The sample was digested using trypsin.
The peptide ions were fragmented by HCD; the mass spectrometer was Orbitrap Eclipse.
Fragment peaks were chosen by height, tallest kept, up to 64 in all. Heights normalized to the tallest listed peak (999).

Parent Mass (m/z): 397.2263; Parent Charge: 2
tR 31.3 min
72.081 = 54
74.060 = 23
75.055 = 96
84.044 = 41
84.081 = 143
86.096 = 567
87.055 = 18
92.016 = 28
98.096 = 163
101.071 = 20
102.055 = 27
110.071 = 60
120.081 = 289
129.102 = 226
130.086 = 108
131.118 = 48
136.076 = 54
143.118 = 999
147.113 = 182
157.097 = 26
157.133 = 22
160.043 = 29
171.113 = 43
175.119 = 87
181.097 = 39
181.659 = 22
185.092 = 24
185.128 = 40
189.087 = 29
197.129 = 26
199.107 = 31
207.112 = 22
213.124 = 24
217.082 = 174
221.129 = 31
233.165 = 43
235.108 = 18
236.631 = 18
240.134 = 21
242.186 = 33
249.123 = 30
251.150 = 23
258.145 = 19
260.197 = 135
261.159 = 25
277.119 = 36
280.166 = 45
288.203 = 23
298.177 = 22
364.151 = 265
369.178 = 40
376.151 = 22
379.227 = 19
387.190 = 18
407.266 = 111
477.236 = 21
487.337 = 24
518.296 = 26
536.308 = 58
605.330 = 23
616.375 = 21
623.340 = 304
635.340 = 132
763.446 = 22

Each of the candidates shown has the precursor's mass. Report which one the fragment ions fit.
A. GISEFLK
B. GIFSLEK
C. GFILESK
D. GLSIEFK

A, peptide GISEFLK.

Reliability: confident, 99%
Marked peaks:
* 147.113 = y1
* 260.197 = y2
* 407.266 = y3
* 536.308 = y4
* 623.340 = y5
* 171.113 = b2
* 258.145 = b3
* 387.190 = b4
* 129.102 = y1-H2O
* 130.086 = y1-NH3
* 242.186 = y2-H2O
* 518.296 = y4-H2O
* 605.330 = y5-H2O
* 240.134 = b3-H2O
* 369.178 = b4-H2O
* 143.118 = a2
* 189.087 = SE-CO internal
* 217.082 = SE internal
* 233.165 = FL-CO internal
* 249.123 = EF-CO internal
* 261.159 = FL internal
* 277.119 = EF internal
* 364.151 = SEF internal
* 477.236 = ISEF internal
* 84.044 = immonium E-H2O
* 84.081 = immonium K-NH3
* 86.096 = immonium L/I
* 102.055 = immonium E
* 120.081 = immonium F